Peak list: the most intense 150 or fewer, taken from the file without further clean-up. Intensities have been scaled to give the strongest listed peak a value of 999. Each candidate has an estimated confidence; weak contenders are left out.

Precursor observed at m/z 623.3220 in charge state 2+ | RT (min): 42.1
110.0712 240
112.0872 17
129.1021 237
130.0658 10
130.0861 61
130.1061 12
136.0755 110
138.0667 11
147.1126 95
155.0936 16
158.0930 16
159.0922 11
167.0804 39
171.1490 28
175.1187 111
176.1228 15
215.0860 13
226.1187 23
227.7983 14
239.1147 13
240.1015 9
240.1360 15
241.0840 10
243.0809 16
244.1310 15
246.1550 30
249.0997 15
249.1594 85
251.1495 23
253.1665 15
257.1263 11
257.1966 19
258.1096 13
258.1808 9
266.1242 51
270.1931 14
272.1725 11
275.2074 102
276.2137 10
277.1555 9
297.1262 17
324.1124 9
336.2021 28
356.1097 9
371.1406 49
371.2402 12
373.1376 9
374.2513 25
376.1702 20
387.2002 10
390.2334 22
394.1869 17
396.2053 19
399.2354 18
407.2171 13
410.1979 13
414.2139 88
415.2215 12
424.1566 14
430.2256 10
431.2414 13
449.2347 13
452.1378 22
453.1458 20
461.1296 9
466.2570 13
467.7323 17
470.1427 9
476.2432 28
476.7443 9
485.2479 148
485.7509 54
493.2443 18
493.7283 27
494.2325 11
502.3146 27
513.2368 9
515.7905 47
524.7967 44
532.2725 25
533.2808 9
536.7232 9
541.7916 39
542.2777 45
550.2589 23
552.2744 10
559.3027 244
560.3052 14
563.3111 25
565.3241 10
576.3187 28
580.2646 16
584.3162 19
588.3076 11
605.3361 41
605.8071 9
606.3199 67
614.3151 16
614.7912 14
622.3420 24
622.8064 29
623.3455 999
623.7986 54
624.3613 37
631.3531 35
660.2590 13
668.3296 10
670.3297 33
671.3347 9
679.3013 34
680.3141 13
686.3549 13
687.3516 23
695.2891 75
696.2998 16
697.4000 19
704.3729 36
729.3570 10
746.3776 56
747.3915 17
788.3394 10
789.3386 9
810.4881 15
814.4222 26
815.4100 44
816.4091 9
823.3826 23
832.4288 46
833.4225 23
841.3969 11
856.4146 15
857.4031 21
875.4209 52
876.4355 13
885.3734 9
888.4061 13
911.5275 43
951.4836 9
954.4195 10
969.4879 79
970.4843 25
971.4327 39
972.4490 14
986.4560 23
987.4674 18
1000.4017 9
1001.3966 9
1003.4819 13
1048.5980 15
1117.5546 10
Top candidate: YLHQQWDKK 99%
Theoretical neutral mass: 1244.6302 Da | Intensity explained: 38% | Bonds covered: 8 of 8 | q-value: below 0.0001
Fragment assignments:
ion	m/z
imm(H)	110.07
y1-H2O	129.10
y1-NH3	130.09
y1-H2O 13C	130.11
imm(Y)	136.08
y1	147.11
imm(W)	159.09
DK internal	244.13
a2	249.16
LH internal	251.15
QQ internal	257.13
y2-H2O	257.20
y2-NH3	258.18
HQ internal	266.12
y2	275.21
y2 13C	276.21
b2	277.16
y3	390.23
b3-H2O	396.21
b3	414.21
b3 13C	415.22
y7-H2O²⁺	476.24
y7-H2O²⁺ 13C	476.74
y7²⁺	485.25
y7²⁺ 13C	485.75
y8²⁺	541.79
b4	542.28
y4	576.32
HQQW internal	580.26
prec-H2O²⁺	614.32
b5	670.33
b5 13C	671.33
y5-H2O	686.35
y5-NH3	687.35
y5	704.37
y6-H2O	814.42
y6-NH3	815.41
y6-NH3 13C	816.41
y6	832.43
b6	856.41
y7-H2O	951.48
b7-NH3	954.42
y7	969.49
y7 13C	970.48
b7	971.43
Looks chimeric with: VVHTILHQTAK (2+, m/z 623.87): b3 336.20, y5 584.32, y6 697.40, y8 911.53

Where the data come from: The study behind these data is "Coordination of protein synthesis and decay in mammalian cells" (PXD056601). Taxonomy: Mus musculus. The proteins were cleaved with trypsin. Note that the data were acquired on Orbitrap Exploris 480 with HCD fragmentation.